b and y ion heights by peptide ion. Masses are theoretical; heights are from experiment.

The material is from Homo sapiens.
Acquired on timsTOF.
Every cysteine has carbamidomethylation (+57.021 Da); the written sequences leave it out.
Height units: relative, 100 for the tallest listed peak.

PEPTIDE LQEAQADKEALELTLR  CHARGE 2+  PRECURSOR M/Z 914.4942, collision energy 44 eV
641.325 100.0 b6
944.541 98.5 y8
631.377 93.9 y5
744.461 90.9 y6
502.335 63.6 y4
1187.663 63.6 y10
1197.611 50.0 b11

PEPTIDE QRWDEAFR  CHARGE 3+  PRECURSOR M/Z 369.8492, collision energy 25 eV
393.224 100.0 y3
322.187 60.1 y2
586.273 51.2 b4
490.241 43.1 y7++
522.267 42.7 y4
786.353 26.6 b6
637.294 25.4 y5
823.373 25.4 y6
715.316 23.8 b5

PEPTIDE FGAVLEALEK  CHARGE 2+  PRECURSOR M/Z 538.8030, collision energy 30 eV
702.403 100.0 y6
589.319 47.2 y5
460.277 38.0 y4
276.155 37.7 y2
801.472 37.5 y7
929.530 32.3 y9
375.203 24.5 b4
872.509 24.3 y8
205.097 23.8 b2
617.329 22.0 b6
276.134 21.3 b3
488.287 17.7 b5
688.366 10.0 b7
801.451 8.8 b8
389.239 6.2 y3

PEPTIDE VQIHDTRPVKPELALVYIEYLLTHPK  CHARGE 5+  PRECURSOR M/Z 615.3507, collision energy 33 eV
595.356 100.0 y5
708.440 39.0 y6
871.504 34.4 y7
792.946 32.7 b14++
899.023 25.0 b16++
244.166 22.2 y2
849.489 21.3 b15++
228.134 21.1 b2
557.319 19.9 y9++
757.428 19.9 b13++
381.224 19.5 y3
478.277 18.5 b4
1101.618 18.5 b19++
425.730 18.3 b7++
593.304 18.3 b5
744.927 17.5 y12++
1174.669 13.8 b10
1000.546 12.6 y8
1046.574 12.4 b9
341.218 12.0 b3
980.554 10.8 b17++
1113.630 9.4 y9
694.352 8.1 b6
482.272 6.3 y4
850.453 5.5 b7

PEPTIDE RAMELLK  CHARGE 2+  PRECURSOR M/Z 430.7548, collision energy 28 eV
488.229 100.0 b4
601.313 76.0 b5
714.397 28.1 b6
373.281 11.3 y3
359.186 8.3 b3
260.197 4.0 y2
502.324 3.4 y4
633.364 3.2 y5
704.401 2.7 y6

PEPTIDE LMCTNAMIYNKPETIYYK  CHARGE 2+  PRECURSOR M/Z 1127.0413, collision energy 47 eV
473.239 100.0 y3
822.331 87.8 b7
405.162 64.5 b3
691.290 55.6 b6
1155.604 38.9 y9

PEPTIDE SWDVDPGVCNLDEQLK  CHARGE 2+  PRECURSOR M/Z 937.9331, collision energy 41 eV
389.146 100.0 b3
1175.573 87.5 y10
488.214 71.6 b4
1272.625 59.6 y11
603.241 56.7 b5
745.409 41.4 y6
274.119 35.1 b2
632.325 34.6 y5
1118.551 33.2 y9
260.197 30.3 y2
757.315 26.0 b7
1019.483 24.0 y8
856.384 21.6 b8
1486.721 18.8 y13
1387.652 17.8 y12
859.452 16.8 y7
517.298 14.9 y4
1615.669 14.9 b14

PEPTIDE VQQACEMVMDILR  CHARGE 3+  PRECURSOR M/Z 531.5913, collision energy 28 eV
647.354 100.0 y5
716.303 83.0 b6
516.314 69.1 y4
587.261 52.6 b5
847.344 44.8 b7
427.230 43.3 b4
356.193 37.1 b3
746.423 34.5 y6
1006.506 33.5 y8
401.287 30.9 y3
946.412 26.3 b8
877.463 15.5 y7

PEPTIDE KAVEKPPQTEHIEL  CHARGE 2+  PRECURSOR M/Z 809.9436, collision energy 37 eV
556.345 100.0 b5
653.398 90.5 b6
428.250 70.1 b4
511.287 70.1 y4
299.208 68.0 b3
979.557 65.3 b9
1063.542 47.6 y9
1191.637 44.9 y10
966.489 38.8 y8
374.229 29.9 y3
1108.600 27.9 b10
1320.679 26.5 y11